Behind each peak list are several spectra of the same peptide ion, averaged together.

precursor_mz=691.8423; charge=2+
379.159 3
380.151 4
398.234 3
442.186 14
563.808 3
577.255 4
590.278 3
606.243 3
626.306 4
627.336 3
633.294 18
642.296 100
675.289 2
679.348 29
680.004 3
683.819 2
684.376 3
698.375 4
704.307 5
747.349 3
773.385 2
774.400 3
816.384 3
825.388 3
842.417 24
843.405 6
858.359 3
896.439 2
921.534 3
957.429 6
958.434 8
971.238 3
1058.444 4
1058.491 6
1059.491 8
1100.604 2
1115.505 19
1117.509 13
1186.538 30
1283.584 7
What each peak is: y11^2 at 642.296 | y10 at 1186.538 | y5 at 679.348 | y6 at 842.417 | y9 at 1115.505 | y11-H2O^2 at 633.294 | int. PAGTD at 442.186 | y11 at 1283.584 | y7 at 957.429 | y8 at 1058.491 | b7 at 704.307 | y6-NH3 at 825.388 | b9-H2O at 896.439
Interpretation: VPAGTDYPLMYR [99%]
PTMs: none
Formula: C63H95N15O18S
Calculated monoisotopic mass: 1381.6700 Da
Share of listed intensity explained: 72%
Cleavages seen: 7 of 11

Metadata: Organism of origin: Zea mays. Fragmentation type: CID.